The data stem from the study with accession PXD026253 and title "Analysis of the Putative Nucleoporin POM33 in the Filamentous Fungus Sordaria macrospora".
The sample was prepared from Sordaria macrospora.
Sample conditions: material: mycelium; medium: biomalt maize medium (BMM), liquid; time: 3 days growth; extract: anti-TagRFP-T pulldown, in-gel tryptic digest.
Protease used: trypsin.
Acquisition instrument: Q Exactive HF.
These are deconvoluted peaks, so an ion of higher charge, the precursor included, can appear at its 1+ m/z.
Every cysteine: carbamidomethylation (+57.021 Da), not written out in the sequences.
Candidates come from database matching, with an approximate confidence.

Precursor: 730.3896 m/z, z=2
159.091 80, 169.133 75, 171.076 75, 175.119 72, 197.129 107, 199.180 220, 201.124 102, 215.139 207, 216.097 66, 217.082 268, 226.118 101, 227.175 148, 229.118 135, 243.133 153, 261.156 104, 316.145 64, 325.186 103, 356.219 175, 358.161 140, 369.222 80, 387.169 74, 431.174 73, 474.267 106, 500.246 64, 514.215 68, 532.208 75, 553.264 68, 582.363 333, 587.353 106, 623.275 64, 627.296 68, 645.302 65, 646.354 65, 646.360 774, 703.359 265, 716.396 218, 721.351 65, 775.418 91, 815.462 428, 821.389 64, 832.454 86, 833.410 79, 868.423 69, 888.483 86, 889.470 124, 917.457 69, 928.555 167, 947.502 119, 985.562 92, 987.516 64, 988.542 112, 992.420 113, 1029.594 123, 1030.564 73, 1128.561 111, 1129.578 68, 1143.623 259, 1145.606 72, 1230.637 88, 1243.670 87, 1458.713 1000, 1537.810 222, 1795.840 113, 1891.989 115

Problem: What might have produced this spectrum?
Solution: TDVDTLVELNVNK
ID confidence: 0.90

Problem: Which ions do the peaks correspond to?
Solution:
261.156: y2
474.267: y4
587.353: y5
716.396: y6
815.462: y7
928.555: y8
1029.594: y9
1243.670: y11
217.082: b2
316.145: b3
431.174: b4
645.302: b6
514.215: b5-H2O
627.296: b6-H2O

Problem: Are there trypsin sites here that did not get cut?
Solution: No missed sites.

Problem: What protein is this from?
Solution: 3-hydroxy-3-methylglutaryl coenzyme A reductase (SMACR_01392, A0A8S8ZVW0), residues 750 to 762.